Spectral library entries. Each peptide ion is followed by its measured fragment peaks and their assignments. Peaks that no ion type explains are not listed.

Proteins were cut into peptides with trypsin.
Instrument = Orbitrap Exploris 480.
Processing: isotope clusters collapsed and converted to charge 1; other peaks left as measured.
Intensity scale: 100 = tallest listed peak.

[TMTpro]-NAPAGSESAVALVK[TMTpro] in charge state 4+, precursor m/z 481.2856
145.060 4 int. GS
169.097 3 int. AP
199.071 13 int. SE-H2O
216.097 4 int. AGS
217.081 4 int. SE
226.118 3 int. PAG
305.214 13 cleaved tag
419.256 28 b1
451.319 100 y1
462.298 9 a2
490.293 88 b2
550.387 53 y2
587.345 13 b3
658.382 37 b4
663.469 5 y3
715.404 38 b5
734.508 11 y4
774.441 6 a6
784.425 3 b6-H2O
802.435 18 b6
913.468 13 b7-H2O
1000.499 29 b8-H2O
1071.537 8 b9-H2O
Estimated probability: 99%